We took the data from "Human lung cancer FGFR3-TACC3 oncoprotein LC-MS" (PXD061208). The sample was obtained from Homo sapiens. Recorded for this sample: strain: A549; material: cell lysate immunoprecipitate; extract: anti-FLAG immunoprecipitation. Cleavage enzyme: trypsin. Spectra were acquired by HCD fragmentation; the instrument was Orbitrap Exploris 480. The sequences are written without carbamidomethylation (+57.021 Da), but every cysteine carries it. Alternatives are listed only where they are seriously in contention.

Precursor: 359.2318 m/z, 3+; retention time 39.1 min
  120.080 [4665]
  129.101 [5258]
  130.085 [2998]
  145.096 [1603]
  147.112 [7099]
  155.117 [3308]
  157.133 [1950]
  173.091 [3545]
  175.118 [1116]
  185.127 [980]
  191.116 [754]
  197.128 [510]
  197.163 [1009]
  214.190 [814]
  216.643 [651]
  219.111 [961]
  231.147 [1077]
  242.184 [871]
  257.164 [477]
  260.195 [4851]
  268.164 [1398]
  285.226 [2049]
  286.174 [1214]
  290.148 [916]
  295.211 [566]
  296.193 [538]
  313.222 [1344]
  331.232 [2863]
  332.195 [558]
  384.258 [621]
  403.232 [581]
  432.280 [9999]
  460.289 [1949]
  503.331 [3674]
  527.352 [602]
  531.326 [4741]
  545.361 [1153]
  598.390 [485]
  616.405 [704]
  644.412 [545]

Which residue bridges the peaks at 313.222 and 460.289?
The spacing comes out at 147.067. That corresponds to phenylalanine (F), residue mass 147.068.

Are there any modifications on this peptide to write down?
No, none.

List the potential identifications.
KIAFAITAIK
Est. probability: 99%

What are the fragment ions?
- imm(F), 120.080
- y1-H2O, 129.101
- y1-NH3, 130.085
- int TA-CO, 145.096
- y1, 147.112
- int IA-CO, 157.133
- int TA, 173.091
- int IA, 185.127
- int AF-CO, 191.116
- a2, 214.190
- y4²⁺, 216.643
- int AF, 219.111
- b2, 242.184
- b5-H2O²⁺, 257.164
- y2, 260.195
- int AIT-H2O, 268.164
- a3, 285.226
- int AIT, 286.174
- int AFA, 290.148
- b3-H2O, 295.211
- b3-NH3, 296.193
- b3, 313.222
- y3, 331.232
- int IAF, 332.195
- int IAFA, 403.232
- y4, 432.280
- b4, 460.289
- a5, 503.331
- y5-H2O, 527.352
- b5, 531.326
- y5, 545.361
- y6-H2O, 598.390
- y6, 616.405
- b6, 644.412

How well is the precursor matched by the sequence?
Theoretical m/z = 359.2340, thus error = -6.1 ppm.

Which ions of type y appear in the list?
y1, y2, y3, y4, y5 and y6.